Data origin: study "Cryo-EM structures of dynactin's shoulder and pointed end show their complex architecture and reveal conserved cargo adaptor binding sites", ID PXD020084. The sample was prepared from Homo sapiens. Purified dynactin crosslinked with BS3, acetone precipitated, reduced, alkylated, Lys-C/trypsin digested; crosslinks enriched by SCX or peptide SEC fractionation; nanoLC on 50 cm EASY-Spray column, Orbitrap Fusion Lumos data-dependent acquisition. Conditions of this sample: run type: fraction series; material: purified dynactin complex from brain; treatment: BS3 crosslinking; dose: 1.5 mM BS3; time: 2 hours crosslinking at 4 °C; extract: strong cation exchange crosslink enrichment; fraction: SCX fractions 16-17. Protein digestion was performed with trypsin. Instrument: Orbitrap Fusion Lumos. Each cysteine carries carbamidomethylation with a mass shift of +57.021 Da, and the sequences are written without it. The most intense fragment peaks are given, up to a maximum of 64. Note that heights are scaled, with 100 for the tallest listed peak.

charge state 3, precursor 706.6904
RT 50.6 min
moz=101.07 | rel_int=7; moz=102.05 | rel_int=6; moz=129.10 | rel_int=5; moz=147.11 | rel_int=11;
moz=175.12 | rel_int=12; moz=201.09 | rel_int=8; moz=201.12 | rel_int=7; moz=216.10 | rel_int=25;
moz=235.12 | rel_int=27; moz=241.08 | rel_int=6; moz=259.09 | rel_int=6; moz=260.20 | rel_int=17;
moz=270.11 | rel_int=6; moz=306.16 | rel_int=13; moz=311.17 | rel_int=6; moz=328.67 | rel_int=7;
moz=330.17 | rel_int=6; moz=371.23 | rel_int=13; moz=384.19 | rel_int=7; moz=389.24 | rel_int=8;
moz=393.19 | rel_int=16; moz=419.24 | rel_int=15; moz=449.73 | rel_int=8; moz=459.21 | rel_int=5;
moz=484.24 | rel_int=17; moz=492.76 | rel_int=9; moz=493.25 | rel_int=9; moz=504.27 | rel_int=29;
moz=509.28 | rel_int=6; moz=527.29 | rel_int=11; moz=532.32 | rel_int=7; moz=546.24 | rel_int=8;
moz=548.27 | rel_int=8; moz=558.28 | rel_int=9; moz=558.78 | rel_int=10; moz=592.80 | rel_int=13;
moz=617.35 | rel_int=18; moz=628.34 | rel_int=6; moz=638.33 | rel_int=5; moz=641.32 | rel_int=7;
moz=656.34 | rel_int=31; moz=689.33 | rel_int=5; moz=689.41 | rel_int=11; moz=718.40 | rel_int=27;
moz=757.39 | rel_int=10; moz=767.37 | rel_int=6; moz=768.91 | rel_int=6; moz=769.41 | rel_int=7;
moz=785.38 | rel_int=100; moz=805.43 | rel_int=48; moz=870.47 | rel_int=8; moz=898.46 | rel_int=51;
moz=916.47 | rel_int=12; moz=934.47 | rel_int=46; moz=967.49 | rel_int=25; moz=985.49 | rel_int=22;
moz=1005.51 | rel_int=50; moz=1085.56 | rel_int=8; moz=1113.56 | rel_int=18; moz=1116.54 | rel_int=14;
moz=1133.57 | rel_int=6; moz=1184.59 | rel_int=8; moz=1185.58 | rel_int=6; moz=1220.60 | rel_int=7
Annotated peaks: y1 +K at 147.11; y2 +L at 260.20; y3 +E at 389.24; y4 +D at 504.27; y5 +I at 617.35; y6 +T at 718.40; y7 +S at 805.43; y8 +E at 934.47; y9 +A at 1005.51; y10 +Q at 1133.57; y11 +S at 1220.60; b4 at 527.29; b5 +E at 656.34; b5++ at 328.67; b6 +E at 785.38; b6++ at 393.19; b7 +L at 898.46; b7++ at 449.73; b8 +S at 985.49; b8++ at 493.25; b9 +Q at 1113.56; b10 +A at 1184.59; b10++ at 592.80; y1-H2O at 129.10; y3-H2O at 371.23; y8-H2O at 916.47; y10-NH3 at 1116.54; y10-H2O++ at 558.28; b4-H2O at 509.28; b5-H2O at 638.33; b6-H2O at 767.37; b6-H2O++ at 384.19; b8-H2O at 967.49; b8-H2O++ at 484.24; b9-H2O++ at 548.27; a1 at 102.05; a5 at 628.34; a6 at 757.39; a7 at 870.47; a9 at 1085.56; int AE at 201.09; int LS at 201.12; int SQ at 216.10; int EE-H2O at 241.08; int EE at 259.09; int ELS at 330.17; int EELS at 459.21; Imm-Q at 101.07; y10-H2O++ isotope at 558.78
Top candidate: ERLQEELSQAESTIDELK
Confidence: 99%
Alternative assignments: none
Modified residues: none
Calculated mass: 2117.0488 Da
Error: +0.3 ppm
Bond coverage: 14 of 17
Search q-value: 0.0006
Protein: Dynactin subunit 1 (DCTN1, Q14203)
Residues: 410-427
Precursor neutral mass: 2117.049 Da